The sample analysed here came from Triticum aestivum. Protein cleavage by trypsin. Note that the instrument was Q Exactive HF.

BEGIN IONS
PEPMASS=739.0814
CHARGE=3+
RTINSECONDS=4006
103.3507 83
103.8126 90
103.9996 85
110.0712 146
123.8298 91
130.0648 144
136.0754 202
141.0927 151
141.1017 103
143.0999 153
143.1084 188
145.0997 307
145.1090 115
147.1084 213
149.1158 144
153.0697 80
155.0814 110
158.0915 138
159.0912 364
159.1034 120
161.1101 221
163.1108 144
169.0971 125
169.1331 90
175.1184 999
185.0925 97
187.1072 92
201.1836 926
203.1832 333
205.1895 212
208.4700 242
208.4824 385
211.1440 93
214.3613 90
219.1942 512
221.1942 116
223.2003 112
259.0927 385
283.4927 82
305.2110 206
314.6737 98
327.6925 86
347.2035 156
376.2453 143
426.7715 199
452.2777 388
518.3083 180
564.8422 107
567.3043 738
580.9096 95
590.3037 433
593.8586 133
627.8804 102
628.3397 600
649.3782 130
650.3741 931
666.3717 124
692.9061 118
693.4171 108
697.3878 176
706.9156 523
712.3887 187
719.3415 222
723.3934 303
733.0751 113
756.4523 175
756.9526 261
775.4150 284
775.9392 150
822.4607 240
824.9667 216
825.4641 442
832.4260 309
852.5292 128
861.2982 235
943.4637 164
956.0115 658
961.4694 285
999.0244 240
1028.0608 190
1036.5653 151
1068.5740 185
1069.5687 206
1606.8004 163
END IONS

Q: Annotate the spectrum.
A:
- y1-NH3, 158.09
- immonium W, 159.09
- y1, 175.12
- whole tag, 305.21
- y3, 347.20
- b1, 452.28
- b2, 567.30
- y5, 590.30
- b6 2+, 627.88
- b3, 666.37
- y9 2+, 697.39
- y6, 719.34
- b4, 723.39
- prec-H2O 3+, 733.08
- b5, 822.46
- y12 2+, 824.97
- y7, 832.43
- y8-H2O, 943.46
- y8, 961.47

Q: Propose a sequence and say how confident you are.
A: [iTRAQ8plex]-FDVGVK[iTRAQ8plex]EIEGWTAR, 0.99